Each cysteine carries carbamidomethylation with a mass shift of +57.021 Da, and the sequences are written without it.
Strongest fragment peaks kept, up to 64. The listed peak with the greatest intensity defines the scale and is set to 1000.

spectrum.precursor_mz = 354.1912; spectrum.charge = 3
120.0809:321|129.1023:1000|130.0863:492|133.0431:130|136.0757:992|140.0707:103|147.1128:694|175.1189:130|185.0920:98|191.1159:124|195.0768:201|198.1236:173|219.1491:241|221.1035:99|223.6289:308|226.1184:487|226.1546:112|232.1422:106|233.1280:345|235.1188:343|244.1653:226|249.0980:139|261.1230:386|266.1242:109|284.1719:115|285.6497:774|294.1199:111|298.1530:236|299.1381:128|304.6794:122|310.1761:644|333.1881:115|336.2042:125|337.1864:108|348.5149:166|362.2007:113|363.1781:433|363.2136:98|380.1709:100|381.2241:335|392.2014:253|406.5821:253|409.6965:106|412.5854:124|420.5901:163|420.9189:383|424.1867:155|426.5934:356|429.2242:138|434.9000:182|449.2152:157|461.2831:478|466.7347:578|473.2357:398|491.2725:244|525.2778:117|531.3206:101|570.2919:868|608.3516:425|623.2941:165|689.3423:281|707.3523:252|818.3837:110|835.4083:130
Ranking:
  KPQHPYYK, probability 99%
Formula: C51H73N13O12
Monoisotopic mass: 1059.5502 Da
Precursor mass error: +1.5 ppm
Intensity explained: 50%
Bonds covered: 7 of 7
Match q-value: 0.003
Protein's organism: Trichoplusia ni
Precursor neutral mass: 1059.552 Da
Fragment annotation:
129.1023 y1-H2O
130.0863 y1-NH3
136.0757 Imm-Y
147.1128 y1
226.1546 b2
285.6497 y4 2+
310.1761 y2
336.2042 b3-H2O
337.1864 b3-NH3
348.5149 p-NH3 3+
363.1781 int(PQH)
409.6965 y6-NH3 2+
424.1867 int(PYY)
449.2152 b7-NH3 2+
466.7347 y7 2+
473.2357 y3
491.2725 b4
570.2919 y4
623.2941 int(PQHPY)
707.3523 y5
818.3837 y6-NH3
835.4083 y6

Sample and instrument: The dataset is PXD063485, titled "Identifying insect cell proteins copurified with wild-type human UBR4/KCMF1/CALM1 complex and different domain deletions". Material from Trichoplusia ni was analysed. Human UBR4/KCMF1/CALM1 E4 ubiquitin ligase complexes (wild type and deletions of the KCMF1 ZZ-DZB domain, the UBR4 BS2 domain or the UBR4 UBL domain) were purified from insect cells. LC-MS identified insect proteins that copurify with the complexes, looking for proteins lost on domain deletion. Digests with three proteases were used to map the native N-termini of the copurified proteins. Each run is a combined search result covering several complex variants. Experimental condition: strain: High Five cells; material: purified recombinant human UBR4/KCMF1/CALM1 complex with copurified insect proteins; extract: HisTrap affinity and size-exclusion purification. Proteolytic enzyme: trypsin. Note that the data were acquired on Orbitrap Exploris 480 with HCD fragmentation.